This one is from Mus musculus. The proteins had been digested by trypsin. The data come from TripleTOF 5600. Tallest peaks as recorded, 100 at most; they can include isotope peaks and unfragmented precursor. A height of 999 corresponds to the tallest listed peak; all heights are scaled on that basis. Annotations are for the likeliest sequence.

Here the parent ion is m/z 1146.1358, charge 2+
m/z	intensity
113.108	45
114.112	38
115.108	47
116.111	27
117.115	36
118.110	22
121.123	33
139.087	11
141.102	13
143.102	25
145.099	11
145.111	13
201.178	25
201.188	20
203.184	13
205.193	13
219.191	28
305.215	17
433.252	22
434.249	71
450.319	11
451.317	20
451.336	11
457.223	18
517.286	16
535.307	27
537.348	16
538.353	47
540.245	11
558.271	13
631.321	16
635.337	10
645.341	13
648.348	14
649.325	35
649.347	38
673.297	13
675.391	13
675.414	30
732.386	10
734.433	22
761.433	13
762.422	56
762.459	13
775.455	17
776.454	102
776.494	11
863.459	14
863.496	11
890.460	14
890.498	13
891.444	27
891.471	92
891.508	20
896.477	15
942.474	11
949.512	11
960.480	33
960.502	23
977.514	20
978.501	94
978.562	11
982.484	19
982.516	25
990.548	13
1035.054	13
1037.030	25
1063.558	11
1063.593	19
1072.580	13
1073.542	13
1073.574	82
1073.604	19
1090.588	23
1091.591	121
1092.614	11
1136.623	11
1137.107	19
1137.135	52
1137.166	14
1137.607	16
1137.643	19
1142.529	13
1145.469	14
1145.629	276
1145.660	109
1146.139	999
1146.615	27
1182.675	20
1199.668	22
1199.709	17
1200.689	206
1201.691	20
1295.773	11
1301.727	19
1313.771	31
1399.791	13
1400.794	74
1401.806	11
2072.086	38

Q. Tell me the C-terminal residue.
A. Residue: lysine (K).

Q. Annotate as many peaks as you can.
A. reporter ion 113.11, reporter ion 114.11, reporter ion 115.11, reporter ion 116.11, reporter ion 117.12, reporter ion 118.11, cleaved tag 305.22, b1 434.25, y1 451.32, b2-H2O 517.29, b2 535.31, y2 538.35, b3 649.35, y3 675.41, a4 734.43, b4 762.42, y4 776.45, b5 891.47, b6-H2O 960.50, b6 978.50, y6 990.55, a7 1063.59, b7-H2O 1073.57, b7 1091.59, parent-H2O 2+ 1137.14, parent-H2O 2+ isotope 1137.64, parent 2+ 1146.14, y8-H2O 1182.68, y8 1200.69, y8 isotope 1201.69, y9-H2O 1295.77, b9 1301.73, y9 1313.77, b10 1400.79, b10 isotope 1401.81

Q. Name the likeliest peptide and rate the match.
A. (itraq8)-ETNLESLPLVDTHSK(itraq8)
Probability correct: 0.99
Other possibilities: -

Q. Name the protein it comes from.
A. Vimentin (Vim, P20152), residues 425 to 439.

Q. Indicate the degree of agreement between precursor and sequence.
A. Using the theoretical m/z of 1146.1388, one obtains an error of -2.6 ppm.

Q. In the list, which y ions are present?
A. y1, y2, y3, y4, y6, y8 and y9.

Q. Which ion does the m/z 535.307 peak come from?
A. The peak at m/z 535.307 comes from b2, that is, the first 2 residues (ET), charge 1+.